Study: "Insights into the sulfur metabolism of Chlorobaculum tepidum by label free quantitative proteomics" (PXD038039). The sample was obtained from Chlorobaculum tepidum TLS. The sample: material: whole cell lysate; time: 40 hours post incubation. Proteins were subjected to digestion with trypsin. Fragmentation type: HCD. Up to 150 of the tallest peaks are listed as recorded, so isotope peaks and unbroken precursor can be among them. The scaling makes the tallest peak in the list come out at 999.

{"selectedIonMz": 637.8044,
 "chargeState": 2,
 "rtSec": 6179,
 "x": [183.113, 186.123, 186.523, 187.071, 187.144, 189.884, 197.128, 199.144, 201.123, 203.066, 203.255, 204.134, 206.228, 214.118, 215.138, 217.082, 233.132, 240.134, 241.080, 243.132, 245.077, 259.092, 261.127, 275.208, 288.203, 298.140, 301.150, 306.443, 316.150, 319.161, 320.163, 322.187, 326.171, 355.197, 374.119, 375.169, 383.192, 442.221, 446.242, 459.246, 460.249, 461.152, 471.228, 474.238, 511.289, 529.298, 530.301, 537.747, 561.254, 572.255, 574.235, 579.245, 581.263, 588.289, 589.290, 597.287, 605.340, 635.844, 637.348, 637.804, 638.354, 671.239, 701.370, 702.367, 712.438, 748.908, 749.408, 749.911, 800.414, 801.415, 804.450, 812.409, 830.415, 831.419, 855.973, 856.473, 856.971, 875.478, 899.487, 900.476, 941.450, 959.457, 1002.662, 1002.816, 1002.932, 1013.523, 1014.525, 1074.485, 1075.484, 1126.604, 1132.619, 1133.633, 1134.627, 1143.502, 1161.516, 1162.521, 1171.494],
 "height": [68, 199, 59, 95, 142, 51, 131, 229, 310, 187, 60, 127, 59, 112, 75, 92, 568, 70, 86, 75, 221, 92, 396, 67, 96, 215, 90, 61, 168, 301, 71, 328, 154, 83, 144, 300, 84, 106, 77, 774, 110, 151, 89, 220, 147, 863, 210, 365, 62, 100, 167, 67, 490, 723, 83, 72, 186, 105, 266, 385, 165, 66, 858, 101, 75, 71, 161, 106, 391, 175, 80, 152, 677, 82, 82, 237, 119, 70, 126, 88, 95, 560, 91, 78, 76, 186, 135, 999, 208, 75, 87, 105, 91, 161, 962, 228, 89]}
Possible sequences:
1. LSDEELEHFR - 99%
Formula: C55H83N15O20 | Precursor mass error: +0.3 ppm | Cleavages seen: 8 of 9 | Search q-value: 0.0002 | Protein: DnaK suppressor protein, putative (CT0312, Q8KFL4) | Termini: one end was not made by the enzyme | Order taken from the database: F9-R10
Fragment assignments: y2 322.187, y3 459.246, y4 588.289, y5 701.370, y6 830.415, y7 959.457, y8 1074.485, y8^2+ 537.747, y9 1161.516, y9^2+ 581.263, b2 201.123, b3 316.150, b5 574.235, y3-17 442.221, y6-18 812.409, y7-18 941.450, y7-18^2+ 471.228, y9-18 1143.502, y9-18^2+ 572.255, b2-18 183.113, b3-18 298.140, precursor^2+ 637.804, internal SD 203.066, internal EL-28 215.138, internal DE-28 217.082, internal EE-18 241.080, internal EL 243.132, internal DE 245.077, internal EE 259.092, internal DEE 374.119, internal SDEE 461.152, y3 M+1 460.249, y4 M+1 589.290, y5 M+1 702.367, y6 M+1 831.419, y8 M+1 1075.484, y9 M+1 1162.521